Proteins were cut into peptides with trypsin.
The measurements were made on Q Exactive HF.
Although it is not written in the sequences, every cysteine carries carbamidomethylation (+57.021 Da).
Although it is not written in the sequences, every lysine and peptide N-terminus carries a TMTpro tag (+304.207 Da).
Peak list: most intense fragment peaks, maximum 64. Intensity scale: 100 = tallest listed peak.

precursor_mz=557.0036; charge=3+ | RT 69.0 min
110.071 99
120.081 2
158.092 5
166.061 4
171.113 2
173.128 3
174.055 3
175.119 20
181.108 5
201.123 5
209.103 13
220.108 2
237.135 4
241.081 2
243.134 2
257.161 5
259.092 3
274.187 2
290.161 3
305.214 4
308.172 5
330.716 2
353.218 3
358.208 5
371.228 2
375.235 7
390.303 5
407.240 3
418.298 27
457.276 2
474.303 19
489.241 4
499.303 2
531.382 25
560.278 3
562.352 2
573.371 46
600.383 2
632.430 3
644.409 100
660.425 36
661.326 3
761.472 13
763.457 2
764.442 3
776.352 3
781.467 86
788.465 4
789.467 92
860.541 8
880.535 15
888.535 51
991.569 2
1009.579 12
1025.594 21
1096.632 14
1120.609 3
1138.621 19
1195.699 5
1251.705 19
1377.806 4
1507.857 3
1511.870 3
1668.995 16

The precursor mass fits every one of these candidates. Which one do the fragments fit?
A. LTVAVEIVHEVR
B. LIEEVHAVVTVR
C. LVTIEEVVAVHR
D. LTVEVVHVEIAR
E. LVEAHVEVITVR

The answer is B. Matches among the b and y ions: 4 for A, 19 for B, 4 for C, 3 for D and 5 for E.

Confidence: 99%
Peaks accounted for: immonium H = 110.071 | y1-NH3 = 158.092 | AV internal = 171.113 | VT-CO internal = 173.128 | y1 = 175.119 | HA-CO internal = 181.108 | VT internal = 201.123 | HA internal = 209.103 | VH internal = 237.135 | EE-H2O internal = 241.081 | IE internal = 243.134 | y2-NH3 = 257.161 | EE internal = 259.092 | y2 = 274.187 | cleaved tag = 305.214 | VHA internal = 308.172 | y3-NH3 = 358.208 | AVVT internal = 371.228 | y3 = 375.235 | a1 = 390.303 | VHAV internal = 407.240 | b1 = 418.298 | y4-NH3 = 457.276 | y4 = 474.303 | b2 = 531.382 | y5 = 573.371 | a3 = 632.430 | y6 = 644.409 | b3 = 660.425 | a4 = 761.472 | y7-H2O = 763.457 | y7-NH3 = 764.442 | y7 = 781.467 | b4 = 789.467 | a5 = 860.541 | y8 = 880.535 | b5 = 888.535 | y9-H2O = 991.569 | y9 = 1009.579 | b6 = 1025.594 | b7 = 1096.632 | y10-H2O = 1120.609 | y10 = 1138.621 | b8 = 1195.699 | y11 = 1251.705 | b10-H2O = 1377.806 | p = 1668.995